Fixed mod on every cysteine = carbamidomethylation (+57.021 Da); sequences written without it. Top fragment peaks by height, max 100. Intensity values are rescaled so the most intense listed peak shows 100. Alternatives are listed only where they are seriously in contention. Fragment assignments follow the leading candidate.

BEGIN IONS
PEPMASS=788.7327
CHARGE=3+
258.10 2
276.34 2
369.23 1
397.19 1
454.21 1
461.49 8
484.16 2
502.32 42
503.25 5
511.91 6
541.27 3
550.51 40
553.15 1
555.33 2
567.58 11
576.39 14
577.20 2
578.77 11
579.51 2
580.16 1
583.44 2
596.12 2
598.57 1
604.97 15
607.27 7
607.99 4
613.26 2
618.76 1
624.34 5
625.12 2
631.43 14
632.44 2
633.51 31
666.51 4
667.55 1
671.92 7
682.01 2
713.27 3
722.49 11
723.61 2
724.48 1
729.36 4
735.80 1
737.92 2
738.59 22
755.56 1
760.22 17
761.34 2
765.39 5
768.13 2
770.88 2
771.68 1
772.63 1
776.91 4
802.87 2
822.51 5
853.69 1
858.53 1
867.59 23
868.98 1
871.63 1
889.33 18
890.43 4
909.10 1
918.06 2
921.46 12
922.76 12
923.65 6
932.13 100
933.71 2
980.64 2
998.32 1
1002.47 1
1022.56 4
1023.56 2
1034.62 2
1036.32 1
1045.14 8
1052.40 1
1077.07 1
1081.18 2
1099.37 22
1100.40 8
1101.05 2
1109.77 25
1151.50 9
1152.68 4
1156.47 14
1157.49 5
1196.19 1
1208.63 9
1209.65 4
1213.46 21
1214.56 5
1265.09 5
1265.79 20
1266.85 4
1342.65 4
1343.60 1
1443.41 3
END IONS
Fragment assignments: 502.32: y4+ | 631.43: y5+ | 760.22: y6+ | 889.33: y7+ | 1099.37: y9+ | 550.51: y9++ | 1156.47: y10+ | 578.77: y10++ | 1213.46: y11+ | 607.27: y11++ | 1342.65: y12+ | 671.92: y12++ | 1443.41: y13+ | 722.49: y13++ | 666.51: b6+ | 765.39: b7+ | 822.51: b8+ | 921.46: b9+ | 461.49: b9++ | 1022.56: b10+ | 511.91: b10++ | 1151.50: b11+ | 576.39: b11++ | 1208.63: b12+ | 604.97: b12++ | 1265.79: b13+ | 633.51: b13++ | 682.01: b14++ | 738.59: b15++ | 802.87: b16++ | 867.59: b17++ | 932.13: b18++ | 1045.14: b20++ | 1109.77: b21++ | 258.10: y2-H2O+ | 613.26: y5-H2O+ | 713.27: y13-H2O++ | 624.34: b13-H2O++ | 729.36: b15-H2O++ | 503.25: y4+ isotope | 632.44: y5+ isotope | 667.55: b6+ isotope | 761.34: y6+ isotope | 890.43: y7+ isotope | 1023.56: b10+ isotope | 1100.40: y9+ isotope | 1152.68: b11+ isotope | 1157.49: y10+ isotope | 1209.65: b12+ isotope | 1214.56: y11+ isotope | 1266.85: b13+ isotope | 1343.60: y12+ isotope
Proposed peptides:
1) VLRPAEVGVTEGGPIEEEPEEK (0.99)
Modified residues: none | Formula: C102H166N26O38 | Precursor error: -4.0 ppm | Intensity explained: 85% | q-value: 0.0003 | Source protein: GrpE protein homolog (Os08g0338700, B9G0F2) | Observed mass: 2363.176 Da

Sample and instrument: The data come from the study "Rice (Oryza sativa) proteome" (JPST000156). The analysed material came from Oryza sativa. Experimental condition: material: undifferentiated cultured cells; extract: tryptic digest; fraction: IEF fraction 1. Protein cleavage by trypsin. The mass spectrometer used for acquisition was LTQ Orbitrap. Fragment masses are of low resolution, good to about 0.5 m/z.